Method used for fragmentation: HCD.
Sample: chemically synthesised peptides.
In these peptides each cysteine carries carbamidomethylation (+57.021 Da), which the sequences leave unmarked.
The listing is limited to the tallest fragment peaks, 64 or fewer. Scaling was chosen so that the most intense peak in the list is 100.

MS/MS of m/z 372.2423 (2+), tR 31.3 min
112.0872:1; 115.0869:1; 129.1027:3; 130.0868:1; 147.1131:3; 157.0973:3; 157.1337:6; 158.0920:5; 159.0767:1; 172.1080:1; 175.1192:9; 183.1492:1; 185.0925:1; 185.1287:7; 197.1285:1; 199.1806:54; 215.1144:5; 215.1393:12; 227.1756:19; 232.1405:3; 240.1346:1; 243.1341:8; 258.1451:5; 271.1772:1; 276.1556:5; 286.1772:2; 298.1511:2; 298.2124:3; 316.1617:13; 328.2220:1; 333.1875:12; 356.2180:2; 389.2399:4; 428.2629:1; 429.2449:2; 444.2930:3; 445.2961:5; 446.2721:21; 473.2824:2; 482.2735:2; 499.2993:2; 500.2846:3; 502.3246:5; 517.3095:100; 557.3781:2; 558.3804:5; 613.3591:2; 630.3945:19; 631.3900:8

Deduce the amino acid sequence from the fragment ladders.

With m/z 372.2423 and charge 2+, the precursor has a neutral mass of 742.470 Da.

Take water plus a proton (19.018) as the start and read the y series from the C-terminus:
y1 175.1192: +156.1014 = R
y2 232.1405: +57.0213 = G
y3 333.1875: +101.0470 = T
y4 446.2721: +113.0846 = L/I
y5 517.3095: +71.0374 = A
y6 630.3945: +113.0850 = L/I
Beyond the last y ion, up to the whole peptide (MH+): 113.08 = L/I

Stepping through the b ions from the N-terminus, beginning from a proton (1.007):
b2 227.1756: +226.1683 = maybe L/I + L/I
b3 298.2124: +71.0368 = A

The matched sequence, LLALTGR, has a theoretical mass of 742.470 Da. The masses do not tell L from I, so that choice is not read from the ladders.

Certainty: confident, 99%
Fragment ions: [(112.09, "immonium R-NH3"), (157.13, "int LA-CO"), (158.09, "y1-NH3"), (159.08, "int TG"), (175.12, "y1"), (185.13, "int LA"), (197.13, "int LT-H2O"), (199.18, "a2"), (215.11, "y2-NH3"), (215.14, "int LT"), (227.18, "b2"), (232.14, "y2"), (286.18, "int ALT"), (298.21, "b3"), (316.16, "y3-NH3"), (333.19, "y3"), (428.26, "y4-H2O"), (429.24, "y4-NH3"), (446.27, "y4"), (499.30, "y5-H2O"), (500.28, "y5-NH3"), (517.31, "y5"), (630.39, "y6")]